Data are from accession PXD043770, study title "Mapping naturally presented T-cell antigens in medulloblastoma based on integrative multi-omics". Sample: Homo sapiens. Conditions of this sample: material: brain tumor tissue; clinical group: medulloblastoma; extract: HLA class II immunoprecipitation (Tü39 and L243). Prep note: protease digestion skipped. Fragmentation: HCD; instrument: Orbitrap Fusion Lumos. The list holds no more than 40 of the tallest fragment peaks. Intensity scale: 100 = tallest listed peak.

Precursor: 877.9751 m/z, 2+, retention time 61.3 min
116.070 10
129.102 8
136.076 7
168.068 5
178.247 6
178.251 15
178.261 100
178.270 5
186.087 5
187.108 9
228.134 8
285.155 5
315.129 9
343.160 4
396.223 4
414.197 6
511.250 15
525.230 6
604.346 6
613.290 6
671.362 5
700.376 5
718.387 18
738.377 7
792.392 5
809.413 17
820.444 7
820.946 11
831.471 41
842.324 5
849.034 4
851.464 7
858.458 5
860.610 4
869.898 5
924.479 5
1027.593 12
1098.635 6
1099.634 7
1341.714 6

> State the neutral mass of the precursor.
Neutral mass: 1753.936 Da; formula: (m/z − 1.00728) × 2.

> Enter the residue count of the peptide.
A total of 17 residues.

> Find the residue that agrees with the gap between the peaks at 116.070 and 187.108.
The gap equals 71.038 and corresponds to alanine (A), which has a residue mass of 71.037.

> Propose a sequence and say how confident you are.
LNGAYKAIPVAQDLNAP
How sure: 99%

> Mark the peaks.
m/z 116.070: y1
m/z 136.076: Imm-Y
m/z 186.087: internal NA
m/z 187.108: y2
m/z 228.134: b2
m/z 285.155: b3
m/z 315.129: internal AQD
m/z 343.160: internal DLN
m/z 396.223: y4-H2O
m/z 414.197: internal VAQD
m/z 511.250: y5-H2O
m/z 671.362: b13++
m/z 700.376: y13++
m/z 718.387: b7
m/z 809.413: y8-H2O
m/z 820.444: b16++
m/z 820.946: b16++ isotope
m/z 831.471: b8
m/z 924.479: y9
m/z 1027.593: b10
m/z 1098.635: b11
m/z 1099.634: b11 isotope
m/z 1341.714: b13

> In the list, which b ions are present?
b2, b3, b7, b8, b10, b11, b13 and b16.